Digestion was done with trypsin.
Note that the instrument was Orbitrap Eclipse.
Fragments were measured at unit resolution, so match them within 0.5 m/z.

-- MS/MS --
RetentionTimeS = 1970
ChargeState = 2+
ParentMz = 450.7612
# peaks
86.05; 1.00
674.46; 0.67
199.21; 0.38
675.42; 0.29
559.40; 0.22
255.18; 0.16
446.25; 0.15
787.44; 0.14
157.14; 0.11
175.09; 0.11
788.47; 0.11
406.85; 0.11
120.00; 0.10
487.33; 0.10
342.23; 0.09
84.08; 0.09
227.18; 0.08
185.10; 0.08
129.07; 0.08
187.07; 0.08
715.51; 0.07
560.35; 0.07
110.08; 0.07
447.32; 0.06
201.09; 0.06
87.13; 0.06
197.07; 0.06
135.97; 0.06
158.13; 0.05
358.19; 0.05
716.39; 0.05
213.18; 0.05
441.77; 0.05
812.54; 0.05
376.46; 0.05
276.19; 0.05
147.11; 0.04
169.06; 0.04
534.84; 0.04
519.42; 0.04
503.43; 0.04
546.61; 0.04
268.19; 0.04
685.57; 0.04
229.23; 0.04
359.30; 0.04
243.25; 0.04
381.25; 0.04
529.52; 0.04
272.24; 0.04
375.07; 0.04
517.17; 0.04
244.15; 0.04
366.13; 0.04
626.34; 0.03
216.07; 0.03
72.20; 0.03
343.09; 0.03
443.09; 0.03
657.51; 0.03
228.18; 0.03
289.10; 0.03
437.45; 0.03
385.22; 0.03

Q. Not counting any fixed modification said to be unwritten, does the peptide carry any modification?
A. No.

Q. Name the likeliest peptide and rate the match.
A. IIDISSPR
Posterior probability: 0.99

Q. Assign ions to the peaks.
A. 175.09: y1, 272.24: y2, 446.25: y4, 559.40: y5, 674.46: y6, 787.44: y7, 227.18: b2, 342.23: b3, 157.14: y1-H2O, 255.18: y2-NH3, 199.21: a2, 441.77: precursor-H2O++, 447.32: y4 M+1, 560.35: y5 M+1, 675.42: y6 M+1

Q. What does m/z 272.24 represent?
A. It is y2 at m/z 272.24: the last 2 residues (PR), charge 1+.

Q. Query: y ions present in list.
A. y1, y2, y4, y5, y6 and y7.

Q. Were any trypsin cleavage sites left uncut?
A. No site was missed.

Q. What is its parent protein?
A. Uncharacterized protein (TGRH88_078390, A0A7J6K4R2), residues 374 to 381.